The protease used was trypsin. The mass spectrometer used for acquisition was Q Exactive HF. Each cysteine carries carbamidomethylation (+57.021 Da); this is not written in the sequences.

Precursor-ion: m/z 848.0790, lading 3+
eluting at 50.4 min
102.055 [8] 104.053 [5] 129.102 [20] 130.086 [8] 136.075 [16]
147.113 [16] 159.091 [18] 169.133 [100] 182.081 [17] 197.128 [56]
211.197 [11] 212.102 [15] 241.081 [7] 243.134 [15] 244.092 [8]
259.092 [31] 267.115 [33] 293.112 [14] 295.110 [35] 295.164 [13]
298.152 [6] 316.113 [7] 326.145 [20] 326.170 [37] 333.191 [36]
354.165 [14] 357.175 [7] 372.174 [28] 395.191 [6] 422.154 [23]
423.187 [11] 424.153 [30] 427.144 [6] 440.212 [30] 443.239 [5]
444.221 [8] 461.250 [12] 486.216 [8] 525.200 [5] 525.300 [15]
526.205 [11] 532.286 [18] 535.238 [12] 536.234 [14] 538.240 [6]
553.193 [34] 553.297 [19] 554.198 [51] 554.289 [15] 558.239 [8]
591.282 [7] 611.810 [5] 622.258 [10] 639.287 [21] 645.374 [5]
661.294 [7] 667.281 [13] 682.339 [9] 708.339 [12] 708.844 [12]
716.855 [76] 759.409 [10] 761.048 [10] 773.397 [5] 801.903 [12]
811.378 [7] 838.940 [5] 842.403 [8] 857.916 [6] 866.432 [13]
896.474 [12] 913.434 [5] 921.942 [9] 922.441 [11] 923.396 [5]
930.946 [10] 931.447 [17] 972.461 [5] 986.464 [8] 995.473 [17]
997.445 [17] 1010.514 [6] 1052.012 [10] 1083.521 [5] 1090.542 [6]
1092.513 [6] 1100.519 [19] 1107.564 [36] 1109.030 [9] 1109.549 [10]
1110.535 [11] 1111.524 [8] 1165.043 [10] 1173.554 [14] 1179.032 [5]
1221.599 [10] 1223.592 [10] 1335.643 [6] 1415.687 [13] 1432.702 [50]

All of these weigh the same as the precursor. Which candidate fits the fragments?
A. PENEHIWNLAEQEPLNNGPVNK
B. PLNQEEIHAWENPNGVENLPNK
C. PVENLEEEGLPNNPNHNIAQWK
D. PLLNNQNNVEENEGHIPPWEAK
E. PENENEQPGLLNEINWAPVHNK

It is C, PVENLEEEGLPNNPNHNIAQWK. How many b and y ions does each candidate match? 1 for A, 2 for B, 30 for C, 1 for D and 3 for E.

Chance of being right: 99%
Peak annotations:
a2 169.13
y12(2+) 716.86
b2 197.13
y12 1432.70
b3 326.17
y2 333.19
y9 1107.56
int. EE 259.09
b4 440.21
int. LEE 372.17
int. PNN 326.15
y1-H2O 129.10
b5 553.30
y19-NH3(2+) 1100.52
Imm-W 159.09
y4 532.29
y17(2+) 995.47
b9 997.45
y16(2+) isotope 931.45
y1 147.11
y9(2+) 554.29
int. LE 243.13
a5 525.30
int. PN 212.10
y20(2+) 1173.55
int. LEE-H2O 354.17
y15(2+) 866.43
y12-NH3 1415.69
y7 896.47
y3 461.25
y12-NH3(2+) isotope 708.84
y12-NH3(2+) 708.34
y14(2+) 801.90
b10 1110.54
y16-NH3(2+) 922.44
b4-NH3 423.19
y10 1221.60
y16(2+) 930.95
y18(2+) 1052.01
y6 759.41
y20-NH3(2+) 1165.04
b6 682.34
y19(2+) 1109.03
y16-H2O(2+) 921.94
y1-NH3 130.09
y17-H2O(2+) 986.46
y3-NH3 444.22
int. ENLE 486.22
Imm-E 102.06
precursor-NH3(3+) 842.40
int. EN 244.09
b7 811.38
int. EE-H2O 241.08
int. ENL 357.18
int. EEG 316.11
y9-NH3 1090.54
y8 1010.51
y11 1335.64
b10-H2O 1092.51
y15-NH3(2+) 857.92
b8-NH3 923.40
y5 645.37
y3-H2O 443.24
y13(2+) 773.40